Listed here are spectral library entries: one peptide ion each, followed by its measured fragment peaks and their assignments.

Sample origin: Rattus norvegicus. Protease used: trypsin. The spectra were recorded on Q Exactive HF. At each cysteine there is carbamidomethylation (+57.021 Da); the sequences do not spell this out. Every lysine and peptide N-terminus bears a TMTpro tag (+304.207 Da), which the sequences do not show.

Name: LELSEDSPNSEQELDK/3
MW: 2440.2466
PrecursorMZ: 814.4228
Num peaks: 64
110.0712 3
120.0807 3
175.1188 3
212.1028 6
230.1701 7
232.1768 3
233.1801 5
258.1083 2
281.1243 3 int. SPN-H2O
299.1347 3 int. SPN
305.2143 8 whole tag
323.2247 5
348.2565 2
388.2876 3
406.2618 10
418.2984 5 b1
423.1632 4
428.1770 2 int. PNSE
451.3197 20 y1
502.2946 2
520.3048 24
522.3568 3
538.3521 2
547.3402 8 b2
556.2366 2 int. PNSEQ
566.3466 20 y2
639.3784 48
652.3292 2
660.4246 10 b3
666.3911 2
667.3732 100
679.4307 14 y3
747.4568 6 b4
769.4203 3
770.4563 2
786.4467 72
790.4628 2 y4-H2O
797.4141 2
876.4989 6 b5
918.5209 2 y5-H2O
919.5043 4 y5-NH3
936.5329 5 y5
960.9964 2
991.5255 16 b6
1050.5638 3 a7
1060.5477 7 b7-H2O
1078.5587 27 b7
1090.5792 3
1130.5387 2
1289.6545 4 b9
1358.6735 2 b10-H2O
1363.7010 2 y9
1376.6854 3 b10
1466.8270 4
1470.8365 6
1521.7303 4
1626.9738 27
1790.0111 2
1806.8969 2
2279.3020 5
2281.1787 7
2284.2041 11
2422.4050 9
2440.3130 72
Certainty: 0.99

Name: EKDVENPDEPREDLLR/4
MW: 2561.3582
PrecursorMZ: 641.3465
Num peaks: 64
110.0712 10
158.0923 3 y1-NH3
175.1188 21 y1
230.1701 6
233.1802 4
305.2144 5 whole tag
323.2250 7
362.2357 3
401.2870 17 y3
434.2569 7 b1
451.3196 7
475.3199 4
498.2301 4 int. DEPR
514.2777 19 y8^2+
538.3522 4
645.3569 3 y5
821.4514 3
846.4275 6
847.4355 8
881.4834 12 y7-NH3
898.5101 64 y7
945.4976 3
977.4865 4
981.5866 12 b3
1009.5418 6 y8-H2O
1010.5295 3 y8-NH3
1027.5541 5 y8
1080.6545 5 b4
1163.6042 4
1179.6014 4
1209.6981 11 b5
1222.6064 7 y10-NH3
1239.6331 6 y10
1281.7954 38
1323.7396 15 b6
1336.6478 4 y11-NH3
1353.6757 11 y11
1375.6865 6
1379.6956 3
1482.7170 3 y12
1535.8204 19 b8
1581.7866 20 y13
1664.8621 8 b9
1764.9058 3
2001.9504 16
2129.1157 3 y15
2162.0859 17 b13
2170.0552 3
2176.0767 4
2224.0706 10
2230.1023 18
2242.0933 31
2246.1099 12
2249.1165 26
2270.0864 9
2275.1709 5 b14
2277.1125 5
2332.2007 5
2384.2083 9
2387.2253 15
2402.2307 85
2405.2410 88
2431.2268 14
2562.3672 100 p
Certainty: 0.99